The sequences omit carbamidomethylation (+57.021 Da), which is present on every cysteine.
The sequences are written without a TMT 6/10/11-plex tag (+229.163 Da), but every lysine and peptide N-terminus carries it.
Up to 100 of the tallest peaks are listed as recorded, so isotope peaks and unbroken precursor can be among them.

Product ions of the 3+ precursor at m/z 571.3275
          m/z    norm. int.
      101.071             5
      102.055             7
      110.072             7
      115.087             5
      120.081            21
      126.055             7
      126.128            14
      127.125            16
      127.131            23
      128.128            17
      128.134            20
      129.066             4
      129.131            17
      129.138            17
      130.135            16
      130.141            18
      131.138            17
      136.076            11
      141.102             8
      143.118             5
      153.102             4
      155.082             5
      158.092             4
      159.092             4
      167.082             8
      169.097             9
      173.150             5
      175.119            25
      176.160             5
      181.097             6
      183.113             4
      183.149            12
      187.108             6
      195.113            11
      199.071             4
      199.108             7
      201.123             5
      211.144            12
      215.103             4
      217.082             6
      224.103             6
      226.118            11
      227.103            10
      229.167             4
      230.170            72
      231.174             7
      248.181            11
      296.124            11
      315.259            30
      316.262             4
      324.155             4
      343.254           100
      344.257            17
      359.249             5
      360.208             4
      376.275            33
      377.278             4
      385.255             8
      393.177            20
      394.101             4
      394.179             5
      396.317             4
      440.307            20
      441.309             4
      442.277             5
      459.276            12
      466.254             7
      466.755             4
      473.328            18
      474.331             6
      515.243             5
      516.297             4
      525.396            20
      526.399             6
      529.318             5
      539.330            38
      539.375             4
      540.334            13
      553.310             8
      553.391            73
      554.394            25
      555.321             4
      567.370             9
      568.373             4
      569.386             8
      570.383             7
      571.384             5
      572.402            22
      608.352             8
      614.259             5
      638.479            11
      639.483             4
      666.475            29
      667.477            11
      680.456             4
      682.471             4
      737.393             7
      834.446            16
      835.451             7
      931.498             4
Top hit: LLDLPPPS(ph)PPK
How sure: strong
Mods: phosphorylation on S8; Formula: C72[13C]8H133N14[15N]2O22P; Precursor mass error: -7.0 ppm; Explained intensity: 42%; Source protein: Histone-lysine N-methyltransferase SETD2 (SETD2, Q9BYW2); Species: Homo sapiens; Residues the ladder does not order: L2-P5, S8-P9
Assigned peaks:
126.128  tag reporter
127.125  tag reporter
127.131  tag reporter
128.128  tag reporter
128.134  tag reporter
129.131  tag reporter
129.138  tag reporter
130.135  tag reporter
130.141  tag reporter
131.138  tag reporter
230.170  intact tag
231.174  intact tag isotope
315.259  a1+
316.262  a1+ isotope
343.254  b1+
344.257  b1+ isotope
359.249  y1-NH3+
376.275  y1+
377.278  y1+ isotope
466.254  y6++
466.755  y6++ isotope
473.328  y2+
474.331  y2+ isotope
737.393  y4+
834.446  y5+
835.451  y5+ isotope
931.498  y6+

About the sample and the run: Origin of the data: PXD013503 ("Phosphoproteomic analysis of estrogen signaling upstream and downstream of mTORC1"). Species of origin: Homo sapiens. The sample: strain: MCF-7; material: cells; mixed conditions: estrogen; estrogen plus rapamycin. The spectra were recorded on Q Exactive.